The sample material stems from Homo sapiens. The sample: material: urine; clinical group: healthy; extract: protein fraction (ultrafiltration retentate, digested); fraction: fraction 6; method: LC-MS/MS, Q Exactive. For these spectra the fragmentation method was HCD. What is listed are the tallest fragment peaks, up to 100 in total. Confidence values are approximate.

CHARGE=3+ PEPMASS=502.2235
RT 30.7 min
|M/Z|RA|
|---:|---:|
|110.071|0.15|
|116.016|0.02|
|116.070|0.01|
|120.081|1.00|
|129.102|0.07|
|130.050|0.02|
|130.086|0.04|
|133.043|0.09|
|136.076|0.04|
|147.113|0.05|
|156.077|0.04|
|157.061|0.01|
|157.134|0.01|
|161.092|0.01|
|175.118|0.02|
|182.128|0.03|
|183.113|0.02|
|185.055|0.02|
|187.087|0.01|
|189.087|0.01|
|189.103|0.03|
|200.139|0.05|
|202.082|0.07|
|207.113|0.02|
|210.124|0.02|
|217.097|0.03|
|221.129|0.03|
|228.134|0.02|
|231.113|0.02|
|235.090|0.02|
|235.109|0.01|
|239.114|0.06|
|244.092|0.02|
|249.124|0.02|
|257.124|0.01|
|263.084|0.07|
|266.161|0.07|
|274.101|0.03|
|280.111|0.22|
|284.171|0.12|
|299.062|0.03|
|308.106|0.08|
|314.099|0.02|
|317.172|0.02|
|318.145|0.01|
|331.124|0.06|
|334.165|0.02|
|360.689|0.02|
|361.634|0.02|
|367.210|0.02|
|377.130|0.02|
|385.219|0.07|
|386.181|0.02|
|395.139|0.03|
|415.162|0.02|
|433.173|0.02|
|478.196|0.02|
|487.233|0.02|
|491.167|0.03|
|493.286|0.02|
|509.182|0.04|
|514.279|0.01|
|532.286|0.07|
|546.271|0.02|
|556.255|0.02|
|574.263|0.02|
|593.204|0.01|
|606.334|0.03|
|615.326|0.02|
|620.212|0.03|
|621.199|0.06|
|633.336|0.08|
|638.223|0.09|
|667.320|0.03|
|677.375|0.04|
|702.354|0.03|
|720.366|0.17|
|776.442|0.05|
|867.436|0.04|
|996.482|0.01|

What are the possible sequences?
C[Carbamidomethyl]FSNEFSTFTHK
Confidence: confident, 99%

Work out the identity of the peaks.
110.071,immonium H
120.081,immonium F
129.102,y1-H2O
130.086,y1-NH3
133.043,a1
147.113,y1
161.092,int(ST-CO)
189.087,int(ST)
202.082,int(SN)
207.113,int(FS-CO)
217.097,int(FS-H2O)
221.129,int(TF-CO)
231.113,int(TF-H2O)
235.109,int(FS)
239.114,int(TH)
244.092,int(NE)
249.124,int(TF)
266.161,y2-H2O
280.111,a2
284.171,y2
308.106,b2
317.172,y5^2+
331.124,int(SNE)
360.689,y6^2+
367.210,y3-H2O
377.130,b3-H2O
385.219,y3
386.181,int(FTH)
395.139,b3
478.196,int(FSNE)
487.233,int(TFTH)
491.167,b4-H2O
509.182,b4
514.279,y4-H2O
532.286,y4
615.326,y5-H2O
620.212,b5-H2O
621.199,b5-NH3
633.336,y5
638.223,b5
702.354,y6-H2O
720.366,y6
867.436,y7
996.482,y8

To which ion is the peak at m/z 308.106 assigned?
At m/z 308.106 the ion is b2, which denotes the first 2 residues (CF), charge 1+.

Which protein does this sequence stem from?
Transmembrane emp24 domain-containing protein 7 (TMED7, Q9Y3B3), residues 109 to 120.

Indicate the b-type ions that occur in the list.
b2, b3, b4 and b5.

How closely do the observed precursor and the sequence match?
Theoretical m/z 502.2224; mass error +2.3 ppm.